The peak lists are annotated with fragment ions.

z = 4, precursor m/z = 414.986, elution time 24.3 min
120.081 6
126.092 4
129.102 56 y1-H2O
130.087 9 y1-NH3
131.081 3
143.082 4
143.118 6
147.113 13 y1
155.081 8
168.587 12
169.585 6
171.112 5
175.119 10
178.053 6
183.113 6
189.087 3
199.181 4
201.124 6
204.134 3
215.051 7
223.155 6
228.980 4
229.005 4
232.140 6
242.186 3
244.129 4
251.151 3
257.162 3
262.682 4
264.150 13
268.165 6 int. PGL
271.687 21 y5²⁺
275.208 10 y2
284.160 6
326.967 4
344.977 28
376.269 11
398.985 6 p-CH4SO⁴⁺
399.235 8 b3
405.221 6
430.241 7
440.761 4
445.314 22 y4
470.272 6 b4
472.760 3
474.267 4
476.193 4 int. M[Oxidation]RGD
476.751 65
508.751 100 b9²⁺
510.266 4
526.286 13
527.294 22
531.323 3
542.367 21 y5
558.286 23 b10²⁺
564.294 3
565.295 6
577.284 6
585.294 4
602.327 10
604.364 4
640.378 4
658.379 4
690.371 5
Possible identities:
  LREAAM[Oxidation]RGDVPGLKK - high
Modifications: oxidation on M6; Theoretical neutral mass: 1655.9141 Da; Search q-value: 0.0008; Precursor neutral mass: 1655.915 Da

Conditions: Protein digestion was performed with trypsin. Which instrument and fragmentation? Q Exactive HF-X and HCD.